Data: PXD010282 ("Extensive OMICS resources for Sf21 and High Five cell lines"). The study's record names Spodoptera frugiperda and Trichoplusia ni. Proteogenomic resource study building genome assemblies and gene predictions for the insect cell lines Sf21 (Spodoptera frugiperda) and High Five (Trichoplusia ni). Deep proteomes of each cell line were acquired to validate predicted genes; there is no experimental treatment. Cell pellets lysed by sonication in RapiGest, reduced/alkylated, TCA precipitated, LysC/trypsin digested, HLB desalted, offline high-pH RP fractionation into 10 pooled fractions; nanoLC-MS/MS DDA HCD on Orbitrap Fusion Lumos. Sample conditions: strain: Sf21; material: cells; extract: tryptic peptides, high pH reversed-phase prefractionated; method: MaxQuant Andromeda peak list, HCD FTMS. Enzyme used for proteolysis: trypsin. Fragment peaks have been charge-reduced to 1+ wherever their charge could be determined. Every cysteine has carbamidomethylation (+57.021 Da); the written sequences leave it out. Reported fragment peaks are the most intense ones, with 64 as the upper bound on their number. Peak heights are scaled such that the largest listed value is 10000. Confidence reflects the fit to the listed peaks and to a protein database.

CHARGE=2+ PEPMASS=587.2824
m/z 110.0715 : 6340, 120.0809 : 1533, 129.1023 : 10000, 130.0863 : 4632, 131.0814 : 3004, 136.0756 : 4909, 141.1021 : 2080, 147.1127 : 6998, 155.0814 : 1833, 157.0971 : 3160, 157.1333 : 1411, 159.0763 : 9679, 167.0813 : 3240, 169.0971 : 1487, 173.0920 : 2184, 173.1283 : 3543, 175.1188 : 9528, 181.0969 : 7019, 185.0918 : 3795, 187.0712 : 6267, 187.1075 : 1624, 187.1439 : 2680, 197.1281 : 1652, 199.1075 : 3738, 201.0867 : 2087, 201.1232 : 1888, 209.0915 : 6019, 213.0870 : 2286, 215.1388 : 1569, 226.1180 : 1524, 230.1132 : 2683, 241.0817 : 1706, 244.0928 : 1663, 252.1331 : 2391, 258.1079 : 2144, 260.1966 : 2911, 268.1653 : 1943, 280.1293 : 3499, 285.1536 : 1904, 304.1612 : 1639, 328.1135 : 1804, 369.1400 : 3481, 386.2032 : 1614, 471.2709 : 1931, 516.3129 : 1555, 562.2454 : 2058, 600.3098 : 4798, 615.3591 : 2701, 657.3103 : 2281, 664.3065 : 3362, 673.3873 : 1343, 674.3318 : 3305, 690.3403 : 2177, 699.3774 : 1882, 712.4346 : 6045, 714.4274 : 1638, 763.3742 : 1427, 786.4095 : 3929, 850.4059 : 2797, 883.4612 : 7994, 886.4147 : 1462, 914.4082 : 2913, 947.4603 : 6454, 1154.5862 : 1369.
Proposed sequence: EPPSVEM(ox)NVR - 99%
Chemical formula: C48H80N14O18S; Mass error: +0.6 ppm; Matched intensity: 25%; Cleavages seen: 5 of 9; Taxon: Spodoptera frugiperda; Order not shown by the fragments: E1-P2, E6-V9
Peak assignments: 175.1188 = y1, 199.1075 = a2, 209.0915 = b2-18, 600.3098 = y5-64, 664.3065 = y5, 699.3774 = y6-64, 763.3742 = y6, 786.4095 = y7-64, 850.4059 = y7, 883.4612 = y8-64, 947.4603 = y8